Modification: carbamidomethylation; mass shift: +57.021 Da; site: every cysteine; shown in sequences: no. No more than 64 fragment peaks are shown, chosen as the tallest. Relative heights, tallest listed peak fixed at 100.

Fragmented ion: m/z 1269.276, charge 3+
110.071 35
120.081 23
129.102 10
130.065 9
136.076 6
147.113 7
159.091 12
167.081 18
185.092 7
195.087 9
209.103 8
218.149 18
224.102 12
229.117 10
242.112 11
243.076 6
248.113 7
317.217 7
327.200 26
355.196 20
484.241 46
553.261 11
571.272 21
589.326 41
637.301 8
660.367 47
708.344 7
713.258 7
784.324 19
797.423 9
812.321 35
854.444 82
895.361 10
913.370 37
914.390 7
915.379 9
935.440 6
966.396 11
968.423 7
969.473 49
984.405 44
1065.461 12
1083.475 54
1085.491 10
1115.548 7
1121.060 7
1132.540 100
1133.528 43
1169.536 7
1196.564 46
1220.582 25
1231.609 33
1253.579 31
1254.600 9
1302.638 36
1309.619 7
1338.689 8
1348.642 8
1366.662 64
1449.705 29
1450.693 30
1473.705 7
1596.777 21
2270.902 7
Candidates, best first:
* VEMEDAHTAVIGLPSGLESWSFFAVYDGHAGSQVAK: almost certain, 99%
Mods: none | Molecular formula: C171H253N43O54S | Calculated monoisotopic mass: 3804.8094 Da | Explained intensity: 82% | Bonds covered: 22 of 35 | Taxon: Homo sapiens | Residues the ladder does not order: V1-E2, M3-H7, P14-S19, W20-S21, G31-Q33
Identified fragments: Imm-H (110.07); Imm-F (120.08); y1-H2O (129.10); Imm-Y (136.08); y1 (147.11); Imm-W (159.09); int(PS-H2O) (167.08); int(PS) (185.09); int(GH) (195.09); int(AH) (209.10); y2 (218.15); int(PSG-H2O) (224.10); b2 (229.12); int(PSG) (242.11); y3 (317.22); int(GLPS) (355.20); int(PSGLE) (484.24); int(PSGLES) (571.27); y6 (589.33); y7 (660.37); a7 (784.32); y8 (797.42); b7 (812.32); y9 (854.44); b8-H2O (895.36); b8 (913.37); y17^2 (935.44); b9-H2O (966.40); y10 (969.47); b9 (984.41); b10-H2O (1065.46); b10 (1083.48); y11 (1132.54); b11 (1196.56); y23^2 (1220.58); y12 (1231.61); b12 (1253.58); y13 (1302.64); b13-H2O (1348.64); b13 (1366.66); y14 (1449.71); y15 (1596.78)

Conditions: The sample was obtained from Homo sapiens. Cleaved with trypsin. Method used for fragmentation: HCD.